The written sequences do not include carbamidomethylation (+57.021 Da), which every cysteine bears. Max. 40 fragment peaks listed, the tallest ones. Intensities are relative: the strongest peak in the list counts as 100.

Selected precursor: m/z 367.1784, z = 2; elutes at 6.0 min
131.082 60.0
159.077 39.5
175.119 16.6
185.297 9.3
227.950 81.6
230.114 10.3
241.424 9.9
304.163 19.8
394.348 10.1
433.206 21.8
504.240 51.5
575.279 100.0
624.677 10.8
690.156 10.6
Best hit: SAAAEER
Probability correct: 99%
PTMs: none; Theoretical neutral mass: 732.3402 Da; Share of listed intensity explained: 71%; Cleavages seen: 5 of 6; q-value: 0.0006; Measured neutral mass: 732.342 Da
Annotated peaks: 131.082 -> a2; 159.077 -> b2; 175.119 -> y1; 230.114 -> b3; 304.163 -> y2; 433.206 -> y3; 504.240 -> y4; 575.279 -> y5

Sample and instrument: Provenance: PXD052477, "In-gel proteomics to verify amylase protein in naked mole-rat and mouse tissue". The study's record names Mus musculus and Heterocephalus glaber. Conditions of this sample: extract: in-gel tryptic digest. The peptides result from digestion with trypsin. Measured on Orbitrap Exploris 480 (HCD).